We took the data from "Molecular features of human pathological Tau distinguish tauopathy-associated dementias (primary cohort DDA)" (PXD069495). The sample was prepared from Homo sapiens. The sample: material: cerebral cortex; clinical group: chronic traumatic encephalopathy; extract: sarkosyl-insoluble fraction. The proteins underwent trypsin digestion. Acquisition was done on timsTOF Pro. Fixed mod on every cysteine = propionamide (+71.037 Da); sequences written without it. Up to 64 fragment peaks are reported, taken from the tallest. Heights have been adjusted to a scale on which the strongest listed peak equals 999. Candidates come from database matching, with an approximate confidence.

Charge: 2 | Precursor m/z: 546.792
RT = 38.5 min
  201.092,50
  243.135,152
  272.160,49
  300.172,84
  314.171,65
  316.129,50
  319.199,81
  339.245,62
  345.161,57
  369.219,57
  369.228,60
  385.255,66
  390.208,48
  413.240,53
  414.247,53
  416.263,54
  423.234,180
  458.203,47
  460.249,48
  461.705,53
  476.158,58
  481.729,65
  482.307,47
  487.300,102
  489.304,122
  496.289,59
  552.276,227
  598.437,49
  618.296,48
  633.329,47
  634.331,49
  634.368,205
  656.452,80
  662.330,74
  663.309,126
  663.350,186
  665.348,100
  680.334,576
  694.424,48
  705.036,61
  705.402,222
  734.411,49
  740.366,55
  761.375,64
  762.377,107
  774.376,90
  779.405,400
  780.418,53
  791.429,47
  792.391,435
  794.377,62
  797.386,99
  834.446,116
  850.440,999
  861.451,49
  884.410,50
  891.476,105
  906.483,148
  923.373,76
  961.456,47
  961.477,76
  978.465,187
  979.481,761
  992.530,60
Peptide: IEAVQEFTR (prob. 99%)
Elemental formula: C48H77N13O16
Monoisotopic mass: 1091.5611 Da
Matched intensity: 49%
Bonds covered: 6 of 8
Precursor neutral mass: 1091.569 Da
Explained peaks: 423.23 is y3, 552.28 is y4, 680.33 is y5, 779.41 is y6, 390.21 is y6(2+), 850.44 is y7, 979.48 is y8, 243.14 is b2, 314.17 is b3, 413.24 is b4, 662.33 is y5-18, 663.31 is y5-17, 762.38 is y6-17, 961.48 is y8-18, 481.73 is y8-17(2+)
Likely co-fragmented peptide: GEAEAFAIGAR, 2+, precursor 546.28. Ions: 416.26 is y4, 487.30 is y5, 634.37 is y6, 705.40 is y7, 834.45 is y8